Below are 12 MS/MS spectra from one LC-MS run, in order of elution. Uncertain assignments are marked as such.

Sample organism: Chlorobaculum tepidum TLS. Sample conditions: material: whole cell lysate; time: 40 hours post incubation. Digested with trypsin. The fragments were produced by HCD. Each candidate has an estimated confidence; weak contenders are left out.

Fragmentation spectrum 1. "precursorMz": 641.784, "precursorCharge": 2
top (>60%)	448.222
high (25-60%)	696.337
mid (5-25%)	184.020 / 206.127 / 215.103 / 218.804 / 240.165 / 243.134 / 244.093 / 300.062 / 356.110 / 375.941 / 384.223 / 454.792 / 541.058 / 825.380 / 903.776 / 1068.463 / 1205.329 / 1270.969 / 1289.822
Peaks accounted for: y4 at 448.22, y6 at 696.34, y7 at 825.38, y9 at 1068.46, b2 at 215.10, y4-CH4SO at 384.22, internal-DQ at 244.09
Possible peptides:
  VDDQEFTPM(ox)GK (strong)

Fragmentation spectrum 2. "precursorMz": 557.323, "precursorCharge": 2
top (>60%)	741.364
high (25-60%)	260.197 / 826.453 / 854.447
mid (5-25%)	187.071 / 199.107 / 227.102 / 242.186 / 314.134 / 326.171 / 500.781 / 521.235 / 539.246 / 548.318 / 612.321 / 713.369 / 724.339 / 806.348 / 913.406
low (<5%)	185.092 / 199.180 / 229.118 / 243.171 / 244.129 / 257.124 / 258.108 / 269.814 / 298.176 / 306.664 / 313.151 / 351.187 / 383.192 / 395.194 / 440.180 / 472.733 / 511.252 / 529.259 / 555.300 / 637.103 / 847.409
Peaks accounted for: y2 at 260.20, b5 at 555.30, b6 at 612.32, b6^2 at 306.66, b7 at 741.36, b8 at 854.45, y2-H2O at 242.19, y2-NH3 at 243.17, b7-NH3 at 724.34, a7 at 713.37, a8 at 826.45, prec-H2O^2 at 548.32, internal-GE at 187.07, internal-QAG at 257.12, internal-AGE at 258.11
Possible peptides:
  RQAQAGELKL (strong)

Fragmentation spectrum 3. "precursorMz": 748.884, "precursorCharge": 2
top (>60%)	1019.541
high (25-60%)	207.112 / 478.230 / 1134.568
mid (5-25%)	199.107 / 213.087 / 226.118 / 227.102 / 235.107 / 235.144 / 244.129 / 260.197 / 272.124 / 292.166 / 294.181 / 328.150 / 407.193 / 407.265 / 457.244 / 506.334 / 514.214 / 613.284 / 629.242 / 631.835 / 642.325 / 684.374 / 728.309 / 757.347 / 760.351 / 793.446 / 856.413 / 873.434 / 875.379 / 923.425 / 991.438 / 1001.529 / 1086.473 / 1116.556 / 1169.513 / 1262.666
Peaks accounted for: b2 at 213.09, b9 at 1116.56, y2-H2O at 292.17
Possible peptides:
  DPLLEYKQEAYK (weak)

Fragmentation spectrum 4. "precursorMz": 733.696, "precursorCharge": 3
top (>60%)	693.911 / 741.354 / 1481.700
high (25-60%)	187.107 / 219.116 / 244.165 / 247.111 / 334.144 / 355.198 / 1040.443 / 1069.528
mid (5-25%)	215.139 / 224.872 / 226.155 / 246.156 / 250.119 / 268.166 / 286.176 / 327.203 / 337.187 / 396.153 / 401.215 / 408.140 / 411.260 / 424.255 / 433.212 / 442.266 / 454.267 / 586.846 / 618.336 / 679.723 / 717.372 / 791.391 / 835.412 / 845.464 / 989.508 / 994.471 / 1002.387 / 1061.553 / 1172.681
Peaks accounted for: y2 at 244.17, y4 at 442.27, y7 at 835.41, y9 at 1069.53, y14 at 1481.70, y14^2 at 741.35, b2 at 187.11, b3 at 286.18, y2-H2O at 226.16, y3-H2O at 327.20, y4-H2O at 424.26, b3-H2O at 268.17, b4-H2O at 355.20, b5-H2O at 454.27, internal-VM(ox)-CO at 219.12, internal-VM(ox) at 247.11, internal-SVM(ox) at 334.14, internal-VSVM(ox) at 433.21
Possible peptides:
  VSVSVM(ox)VPSGGNPHTYEPTPK (strong)

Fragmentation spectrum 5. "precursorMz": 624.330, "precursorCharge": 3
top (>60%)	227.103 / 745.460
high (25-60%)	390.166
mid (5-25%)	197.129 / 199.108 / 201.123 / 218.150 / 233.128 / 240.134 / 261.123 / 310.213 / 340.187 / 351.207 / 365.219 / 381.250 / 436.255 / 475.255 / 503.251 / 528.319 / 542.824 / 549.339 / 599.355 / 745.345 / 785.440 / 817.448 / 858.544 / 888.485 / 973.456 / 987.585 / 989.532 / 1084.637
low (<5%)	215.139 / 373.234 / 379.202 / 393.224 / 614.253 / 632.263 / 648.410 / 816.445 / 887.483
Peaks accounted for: y2 at 218.15, y7 at 785.44, y7^2 at 393.22, b6 at 632.26, b7 at 745.35, b9 at 973.46, y2-NH3 at 201.12, b6-H2O at 614.25
Possible peptides:
  GRSDESLLDLPDLELAK (strong)

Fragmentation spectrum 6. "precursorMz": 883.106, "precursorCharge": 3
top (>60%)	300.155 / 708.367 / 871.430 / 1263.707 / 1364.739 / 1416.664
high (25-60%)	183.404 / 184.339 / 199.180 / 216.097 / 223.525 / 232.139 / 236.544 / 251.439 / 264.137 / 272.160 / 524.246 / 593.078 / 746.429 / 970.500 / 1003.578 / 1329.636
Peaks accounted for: y2 at 232.14, y4 at 524.25, y6 at 708.37, y7 at 871.43, y8 at 970.50, y13 at 1329.64, y14 at 1416.66, b3 at 300.16, a3 at 272.16, internal-ASG at 216.10
Possible peptides:
  DALAASGAQFVSLSGSGSAVYALYEGR (strong)

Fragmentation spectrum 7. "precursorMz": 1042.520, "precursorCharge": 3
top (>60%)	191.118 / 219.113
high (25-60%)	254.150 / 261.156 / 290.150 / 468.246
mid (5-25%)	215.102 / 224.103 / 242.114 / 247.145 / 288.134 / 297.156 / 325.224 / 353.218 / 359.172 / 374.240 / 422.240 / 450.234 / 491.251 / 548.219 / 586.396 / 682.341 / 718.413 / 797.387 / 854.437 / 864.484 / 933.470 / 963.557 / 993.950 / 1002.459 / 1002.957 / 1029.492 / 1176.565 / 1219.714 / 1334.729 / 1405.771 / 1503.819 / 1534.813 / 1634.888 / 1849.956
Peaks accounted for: y2 at 261.16, y3 at 374.24, y5 at 586.40, y7 at 864.48, y8 at 963.56, y10 at 1219.71, y11 at 1334.73, y12 at 1405.77, y13 at 1534.81, b2 at 219.11, b3 at 290.15, b4-H2O at 359.17, a2 at 191.12, internal-VD at 215.10, internal-PGV at 254.15, internal-PGVV at 353.22, internal-PGVVD at 468.25, internal-VYDL at 491.25, internal-VDWM(ox) at 548.22
Possible peptides:
  AFASTPGVVDVDWM(ox)VEADQKVYDLVINK (strong)

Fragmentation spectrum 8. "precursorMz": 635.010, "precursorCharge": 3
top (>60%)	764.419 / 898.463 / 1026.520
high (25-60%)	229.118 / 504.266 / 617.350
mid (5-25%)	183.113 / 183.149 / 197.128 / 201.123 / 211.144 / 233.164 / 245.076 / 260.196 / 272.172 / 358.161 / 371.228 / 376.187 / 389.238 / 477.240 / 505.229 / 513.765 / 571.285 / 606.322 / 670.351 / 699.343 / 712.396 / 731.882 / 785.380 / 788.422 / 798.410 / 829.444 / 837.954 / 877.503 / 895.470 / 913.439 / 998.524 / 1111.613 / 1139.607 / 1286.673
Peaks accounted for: y2 at 260.20, y3 at 389.24, y4 at 504.27, y5 at 617.35, y6 at 764.42, y7 at 877.50, y12^2 at 731.88, y13^2 at 788.42, y14^2 at 837.95, y15^2 at 895.47, b2 at 229.12, b6 at 712.40, b8 at 898.46, b9 at 1026.52, b9^2 at 513.77, b10 at 1139.61, b11 at 1286.67, y3-H2O at 371.23, y14-NH3^2 at 829.44, a2 at 201.12, a9 at 998.52, a10 at 1111.61, internal-DE at 245.08, internal-IDE at 358.16, internal-FID at 376.19, internal-FIDE at 505.23
Possible peptides:
  LDVLRDADQIFIDELK (very strong)

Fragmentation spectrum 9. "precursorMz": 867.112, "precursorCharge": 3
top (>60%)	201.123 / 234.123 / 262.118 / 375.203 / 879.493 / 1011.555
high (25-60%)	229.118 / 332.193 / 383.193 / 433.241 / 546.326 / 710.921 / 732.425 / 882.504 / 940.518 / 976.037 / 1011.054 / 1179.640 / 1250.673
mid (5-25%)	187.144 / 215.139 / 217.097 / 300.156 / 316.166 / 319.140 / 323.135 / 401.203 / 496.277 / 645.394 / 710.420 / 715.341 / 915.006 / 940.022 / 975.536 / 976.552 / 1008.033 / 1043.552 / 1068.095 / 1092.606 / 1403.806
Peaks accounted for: y4 at 332.19, y5 at 433.24, y6 at 546.33, y7 at 645.39, y8 at 732.43, y9 at 879.49, y11 at 1092.61, y12 at 1179.64, y13 at 1250.67, b2 at 262.12, b3 at 375.20, y2-NH3 at 201.12, b6-H2O at 715.34, a2 at 234.12, internal-TI-CO at 187.14, internal-TI at 215.14, internal-FGN at 319.14
Possible peptides:
  NFIEQTIFGNANASNVFSVLTGGAK (strong)

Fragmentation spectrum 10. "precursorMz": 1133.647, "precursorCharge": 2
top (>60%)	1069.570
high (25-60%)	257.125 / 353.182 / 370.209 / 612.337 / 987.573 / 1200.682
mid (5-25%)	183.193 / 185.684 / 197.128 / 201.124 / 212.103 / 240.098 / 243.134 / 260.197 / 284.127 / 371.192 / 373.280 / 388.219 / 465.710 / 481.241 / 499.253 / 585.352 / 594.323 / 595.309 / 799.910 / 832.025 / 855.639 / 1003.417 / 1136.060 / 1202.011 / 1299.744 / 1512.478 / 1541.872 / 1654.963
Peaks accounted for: y2 at 260.20, y3 at 373.28, y9 at 987.57, y11 at 1200.68, y12 at 1299.74, y14 at 1541.87, y15 at 1654.96, b2 at 243.13, b3 at 371.19, b4 at 499.25, b5 at 612.34, b3-H2O at 353.18, b4-H2O at 481.24, b5-H2O at 594.32, b5-NH3 at 595.31, internal-QQ at 257.13, internal-IQQ at 370.21
Possible peptides:
  EIQQLIEIVNVSALDEVIIK (very strong)

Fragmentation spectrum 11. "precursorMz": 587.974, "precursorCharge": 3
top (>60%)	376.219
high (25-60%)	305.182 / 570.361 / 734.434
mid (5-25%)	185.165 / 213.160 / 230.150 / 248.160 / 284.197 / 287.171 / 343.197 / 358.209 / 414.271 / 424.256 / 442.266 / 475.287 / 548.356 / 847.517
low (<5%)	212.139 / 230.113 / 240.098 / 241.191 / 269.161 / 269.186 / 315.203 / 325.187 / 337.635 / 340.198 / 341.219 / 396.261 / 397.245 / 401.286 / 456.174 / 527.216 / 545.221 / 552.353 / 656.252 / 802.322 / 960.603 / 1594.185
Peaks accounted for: y3 at 401.29, y4 at 548.36, y5 at 734.43, y6 at 847.52, y7 at 960.60, b5 at 545.22, b7 at 802.32, b2-H2O at 240.10, b4-H2O at 456.17, b6-H2O at 656.25, a2 at 230.11
Possible peptides:
  EQTDAEQLLWFLLR (strong)

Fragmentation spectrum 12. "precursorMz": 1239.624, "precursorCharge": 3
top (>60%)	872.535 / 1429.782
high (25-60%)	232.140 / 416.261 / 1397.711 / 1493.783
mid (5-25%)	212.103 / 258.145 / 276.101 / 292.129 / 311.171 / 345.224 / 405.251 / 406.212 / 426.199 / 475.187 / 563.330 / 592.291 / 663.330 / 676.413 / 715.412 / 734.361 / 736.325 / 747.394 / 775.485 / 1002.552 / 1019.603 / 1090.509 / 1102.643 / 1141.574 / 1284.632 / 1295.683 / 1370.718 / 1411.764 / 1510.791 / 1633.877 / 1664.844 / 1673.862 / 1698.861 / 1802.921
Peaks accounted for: y2 at 232.14, y3 at 345.22, y4 at 416.26, y5 at 563.33, y6 at 676.41, y7 at 775.49, y8 at 872.54, y9 at 1019.60, y11 at 1295.68, y13 at 1493.78, y13^2 at 747.39, b3 at 405.25, b6 at 715.41, b11 at 1284.63, b12 at 1397.71, b13 at 1510.79, b14 at 1673.86, y10-CH4SO at 1102.64, y13-CH4SO at 1429.78, y15-CH4SO at 1633.88, internal-PN at 212.10, internal-SGL at 258.15, internal-AM(ox)G at 276.10, internal-YQ at 292.13, internal-PNV at 311.17, internal-PNVD at 426.20, internal-PTEM(ox) at 475.19, internal-PNVDFY at 736.33
Possible peptides:
  KLYPNVDFYSGLIYQAM(ox)GFPTEM(ox)FPVLFAIGR (very strong)